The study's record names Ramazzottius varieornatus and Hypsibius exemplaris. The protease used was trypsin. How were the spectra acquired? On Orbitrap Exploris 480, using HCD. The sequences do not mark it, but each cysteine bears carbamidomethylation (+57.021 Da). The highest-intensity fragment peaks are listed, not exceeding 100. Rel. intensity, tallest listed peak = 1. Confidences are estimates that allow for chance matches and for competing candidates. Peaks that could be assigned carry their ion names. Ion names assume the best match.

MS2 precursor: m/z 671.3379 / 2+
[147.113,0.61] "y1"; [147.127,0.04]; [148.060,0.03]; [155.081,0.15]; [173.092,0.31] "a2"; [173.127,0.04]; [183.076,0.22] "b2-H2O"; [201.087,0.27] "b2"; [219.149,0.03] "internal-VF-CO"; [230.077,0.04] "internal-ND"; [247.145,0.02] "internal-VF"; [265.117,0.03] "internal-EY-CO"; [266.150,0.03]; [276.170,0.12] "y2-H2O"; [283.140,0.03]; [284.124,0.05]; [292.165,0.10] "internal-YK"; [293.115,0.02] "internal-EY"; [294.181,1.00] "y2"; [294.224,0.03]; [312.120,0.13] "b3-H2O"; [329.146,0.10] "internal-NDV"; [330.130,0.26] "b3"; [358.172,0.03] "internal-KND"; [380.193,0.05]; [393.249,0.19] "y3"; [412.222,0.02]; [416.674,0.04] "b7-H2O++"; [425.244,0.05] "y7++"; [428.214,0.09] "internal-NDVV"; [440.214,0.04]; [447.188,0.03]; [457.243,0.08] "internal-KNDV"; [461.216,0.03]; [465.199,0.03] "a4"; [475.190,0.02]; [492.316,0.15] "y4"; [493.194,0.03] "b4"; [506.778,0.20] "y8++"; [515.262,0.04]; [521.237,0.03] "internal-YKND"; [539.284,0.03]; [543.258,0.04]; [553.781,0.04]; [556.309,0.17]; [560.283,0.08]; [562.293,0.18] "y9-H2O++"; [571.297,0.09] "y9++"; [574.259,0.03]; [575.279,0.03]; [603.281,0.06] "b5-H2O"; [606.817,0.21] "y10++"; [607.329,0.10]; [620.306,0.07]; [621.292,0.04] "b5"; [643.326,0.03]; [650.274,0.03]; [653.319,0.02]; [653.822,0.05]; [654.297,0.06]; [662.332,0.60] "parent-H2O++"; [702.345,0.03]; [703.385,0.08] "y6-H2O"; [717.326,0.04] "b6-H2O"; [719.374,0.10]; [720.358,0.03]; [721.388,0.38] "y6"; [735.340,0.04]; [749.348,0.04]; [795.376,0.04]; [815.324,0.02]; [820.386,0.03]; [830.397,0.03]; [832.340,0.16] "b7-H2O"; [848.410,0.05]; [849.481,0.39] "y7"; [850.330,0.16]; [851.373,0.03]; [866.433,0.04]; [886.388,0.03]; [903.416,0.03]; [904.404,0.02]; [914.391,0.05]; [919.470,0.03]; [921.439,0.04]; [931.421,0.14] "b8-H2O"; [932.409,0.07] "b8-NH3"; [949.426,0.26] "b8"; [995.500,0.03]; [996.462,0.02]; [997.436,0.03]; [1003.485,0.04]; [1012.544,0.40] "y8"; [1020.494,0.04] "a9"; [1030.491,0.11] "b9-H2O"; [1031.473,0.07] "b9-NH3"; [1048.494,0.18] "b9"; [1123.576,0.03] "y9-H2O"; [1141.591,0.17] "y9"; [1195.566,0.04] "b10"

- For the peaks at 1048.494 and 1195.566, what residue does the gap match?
  The observed gap, 147.072, agrees with the residue mass of phenylalanine (F), 147.068.

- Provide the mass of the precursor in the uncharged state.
  First m/z − 1.00728, then × 2: 1340.661 Da.

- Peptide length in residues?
  Its length is 11 residues.

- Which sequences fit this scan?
  EAEYKNDVVFK, probability 99%

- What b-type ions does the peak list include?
  b2, b3, b4, b5, b8, b9 and b10.